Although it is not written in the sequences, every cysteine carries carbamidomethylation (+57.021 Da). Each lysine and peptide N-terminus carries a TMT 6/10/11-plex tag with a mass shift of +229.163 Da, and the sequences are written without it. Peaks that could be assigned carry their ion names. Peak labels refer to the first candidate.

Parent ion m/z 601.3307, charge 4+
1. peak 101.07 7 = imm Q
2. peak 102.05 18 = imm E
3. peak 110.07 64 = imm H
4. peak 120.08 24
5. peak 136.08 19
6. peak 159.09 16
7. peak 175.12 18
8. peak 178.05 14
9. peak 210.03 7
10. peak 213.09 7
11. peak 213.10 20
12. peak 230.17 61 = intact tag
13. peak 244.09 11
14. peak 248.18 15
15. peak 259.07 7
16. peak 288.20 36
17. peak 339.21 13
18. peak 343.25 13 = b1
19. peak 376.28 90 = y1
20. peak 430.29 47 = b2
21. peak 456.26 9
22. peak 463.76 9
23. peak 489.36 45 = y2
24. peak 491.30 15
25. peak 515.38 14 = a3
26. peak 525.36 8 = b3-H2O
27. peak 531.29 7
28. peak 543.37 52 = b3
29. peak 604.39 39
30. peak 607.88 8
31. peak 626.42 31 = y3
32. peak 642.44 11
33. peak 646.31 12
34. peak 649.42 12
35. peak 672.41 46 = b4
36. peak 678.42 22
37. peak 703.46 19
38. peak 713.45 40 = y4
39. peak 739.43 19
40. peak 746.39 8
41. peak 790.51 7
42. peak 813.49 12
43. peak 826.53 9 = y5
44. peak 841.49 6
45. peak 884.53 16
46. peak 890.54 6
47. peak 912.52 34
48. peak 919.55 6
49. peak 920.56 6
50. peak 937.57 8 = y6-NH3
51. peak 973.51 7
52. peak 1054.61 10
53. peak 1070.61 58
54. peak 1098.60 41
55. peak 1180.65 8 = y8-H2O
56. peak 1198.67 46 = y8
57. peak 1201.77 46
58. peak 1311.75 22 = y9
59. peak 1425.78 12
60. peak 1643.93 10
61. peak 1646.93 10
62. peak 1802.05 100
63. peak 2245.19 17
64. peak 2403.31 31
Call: ISIEM(ox)NGTLEDQLSHLK
Match confidence: 0.99
PTMs: oxidation on M5
Elemental formula: C98[13C]8H178N24[15N]2O34S
Monoisotopic mass: 2401.2929 Da
Precursor error: +0.3 ppm
Bonds covered: 11 of 16
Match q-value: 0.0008
Order taken from the database: M5-T8, E10-Q12

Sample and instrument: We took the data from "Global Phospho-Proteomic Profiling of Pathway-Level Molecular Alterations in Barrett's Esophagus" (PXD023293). Source species: Homo sapiens. Digested with trypsin. Source instrument: Q Exactive HF-X. Processing: isotope clusters collapsed and converted to charge 1; other peaks left as measured.